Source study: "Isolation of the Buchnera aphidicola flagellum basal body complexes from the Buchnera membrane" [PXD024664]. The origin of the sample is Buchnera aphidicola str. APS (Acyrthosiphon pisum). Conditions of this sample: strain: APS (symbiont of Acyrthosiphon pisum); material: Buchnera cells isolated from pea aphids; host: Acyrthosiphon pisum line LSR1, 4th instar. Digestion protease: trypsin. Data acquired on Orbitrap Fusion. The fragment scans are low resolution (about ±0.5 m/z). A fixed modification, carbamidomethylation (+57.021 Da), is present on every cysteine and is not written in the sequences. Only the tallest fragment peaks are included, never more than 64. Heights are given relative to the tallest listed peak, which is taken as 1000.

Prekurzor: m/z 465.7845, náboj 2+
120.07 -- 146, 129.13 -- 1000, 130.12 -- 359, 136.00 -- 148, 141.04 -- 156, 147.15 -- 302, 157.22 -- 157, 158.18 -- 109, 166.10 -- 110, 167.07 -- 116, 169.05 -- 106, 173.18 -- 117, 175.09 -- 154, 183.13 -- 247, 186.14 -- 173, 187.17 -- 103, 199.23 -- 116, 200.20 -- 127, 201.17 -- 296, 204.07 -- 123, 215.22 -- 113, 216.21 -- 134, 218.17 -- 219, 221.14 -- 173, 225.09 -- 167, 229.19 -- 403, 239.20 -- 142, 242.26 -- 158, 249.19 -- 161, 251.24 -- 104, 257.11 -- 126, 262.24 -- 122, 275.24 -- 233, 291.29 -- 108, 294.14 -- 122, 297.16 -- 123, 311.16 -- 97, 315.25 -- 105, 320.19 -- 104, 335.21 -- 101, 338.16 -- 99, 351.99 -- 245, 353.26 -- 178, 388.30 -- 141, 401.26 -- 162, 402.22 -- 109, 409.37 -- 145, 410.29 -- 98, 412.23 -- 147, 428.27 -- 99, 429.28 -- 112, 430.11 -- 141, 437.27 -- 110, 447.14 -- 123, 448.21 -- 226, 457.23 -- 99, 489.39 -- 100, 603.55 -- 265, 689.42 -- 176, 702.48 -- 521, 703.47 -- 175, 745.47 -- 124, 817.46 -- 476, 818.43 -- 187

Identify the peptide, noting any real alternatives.
LDVNTLKK
Probability: 99%
Runners-up: none

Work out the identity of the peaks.
129.13	y1-H2O
702.48	y6
817.46	y7
229.19	b2
147.15	y1
201.17	a2
603.55	y5
351.99	y6 2+
275.24	y2
818.43	y7 isotope
703.47	y6 isotope
409.37	y7 2+
388.30	y3
489.39	y4

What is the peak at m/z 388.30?
m/z 388.30 corresponds to y3, i.e. the last 3 residues (LKK), charge 1+.

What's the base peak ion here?
What appears at m/z 129.13 is y1-H2O, namely the last residue (K), charge 1+ after loss of water.

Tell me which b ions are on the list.
b2.

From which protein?
Sulfate adenylyltransferase subunit 1 (cysN, P57498), residues 369 to 376.